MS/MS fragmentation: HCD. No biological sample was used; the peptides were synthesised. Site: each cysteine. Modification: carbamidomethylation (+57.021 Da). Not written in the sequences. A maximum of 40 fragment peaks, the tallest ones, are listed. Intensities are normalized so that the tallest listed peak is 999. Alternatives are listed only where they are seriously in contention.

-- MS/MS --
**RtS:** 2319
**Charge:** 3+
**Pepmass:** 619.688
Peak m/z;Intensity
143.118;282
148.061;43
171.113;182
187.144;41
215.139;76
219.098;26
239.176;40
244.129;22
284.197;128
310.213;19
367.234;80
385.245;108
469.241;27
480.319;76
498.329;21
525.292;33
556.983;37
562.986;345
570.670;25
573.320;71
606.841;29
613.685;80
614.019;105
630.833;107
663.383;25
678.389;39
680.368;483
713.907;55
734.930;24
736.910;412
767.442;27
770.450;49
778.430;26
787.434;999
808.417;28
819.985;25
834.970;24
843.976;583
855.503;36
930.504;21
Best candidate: GIITIVDSKYGLKHLAE [very strong, 99%]
Molecular formula: C85H141N21O25; Calculated mass: 1856.0407 Da; Share of listed intensity explained: 92%; Backbone bonds with an ion: 11 of 16; Observed mass: 1856.042 Da
Marked peaks: 143.12 (a2); 148.06 (y1); 171.11 (b2); 187.14 (int(IT-CO)); 215.14 (int(IT)); 219.10 (y2); 284.20 (b3); 367.23 (b4-H2O); 385.25 (b4); 469.24 (y4); 480.32 (b5-H2O); 498.33 (b5); 525.29 (y14 3+); 562.99 (y15 3+); 573.32 (y10 2+); 613.69 (precursor-H2O 3+); 614.02 (precursor-H2O 3+ iso1); 630.83 (y11 2+); 680.37 (y12 2+); 736.91 (y13 2+); 767.44 (y7); 778.43 (y14-H2O 2+); 787.43 (y14 2+); 819.99 (b15 2+); 834.97 (y15-H2O 2+); 843.98 (y15 2+); 855.50 (b16 2+); 930.50 (y8)